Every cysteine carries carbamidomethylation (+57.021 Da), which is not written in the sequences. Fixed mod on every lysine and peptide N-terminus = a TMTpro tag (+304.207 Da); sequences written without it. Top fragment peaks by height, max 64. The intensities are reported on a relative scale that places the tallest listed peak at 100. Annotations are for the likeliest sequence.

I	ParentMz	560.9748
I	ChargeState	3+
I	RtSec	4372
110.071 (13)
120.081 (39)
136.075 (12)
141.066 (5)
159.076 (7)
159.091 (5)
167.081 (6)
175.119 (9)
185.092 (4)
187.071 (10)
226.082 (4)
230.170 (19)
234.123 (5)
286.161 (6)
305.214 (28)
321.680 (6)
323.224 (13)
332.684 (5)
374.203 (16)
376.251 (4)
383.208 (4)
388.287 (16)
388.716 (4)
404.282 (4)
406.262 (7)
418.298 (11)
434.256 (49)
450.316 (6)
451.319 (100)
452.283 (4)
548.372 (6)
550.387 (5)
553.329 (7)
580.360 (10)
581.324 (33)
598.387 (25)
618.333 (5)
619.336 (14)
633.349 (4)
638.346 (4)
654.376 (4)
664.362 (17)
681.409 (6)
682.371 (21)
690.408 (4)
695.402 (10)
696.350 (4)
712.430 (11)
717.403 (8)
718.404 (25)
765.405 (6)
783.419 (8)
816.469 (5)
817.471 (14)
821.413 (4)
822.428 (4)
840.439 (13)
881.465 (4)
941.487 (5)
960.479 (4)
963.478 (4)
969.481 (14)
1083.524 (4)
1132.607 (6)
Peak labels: y1 +K (451.319), y2 +F (598.387), y3 +N (712.430), b1 +E (434.256), b2 +F (581.324), b3 +T (682.371), b4 +T (783.419), b5 +G (840.439), b6 +E (969.481), b7 +N (1083.524), y3-NH3 (695.402), y5-NH3 (881.465), b3-H2O (664.362), b4-H2O (765.405), b5-H2O (822.428), a1 (406.262), a2 (553.329), a3 (654.376), a6 (941.487), internal TG-H2O (141.066), internal TG (159.076), internal GE (187.071), immonium F (120.081), intact tag (305.214)
Best hit: EFTTGENFK
Certainty: almost certain, 99%
Modified residues: only the fixed ones | Elemental formula: C64[13C]14H119N13[15N]4O23 | Theoretical neutral mass: 1679.9016 Da | Precursor mass error: +0.6 ppm | Matched intensity: 59% | Backbone bonds with an ion: 8 of 8 | Organism: Mus musculus | Precursor neutral mass: 1679.903 Da

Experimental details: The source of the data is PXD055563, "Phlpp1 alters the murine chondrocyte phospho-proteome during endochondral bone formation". Taxon: Mus musculus. Experimental condition: material: chondrocytes; extract: total protein (unenriched); fraction: 02. The enzyme used for digestion was trypsin. Mass spectrometer: Orbitrap Fusion Lumos.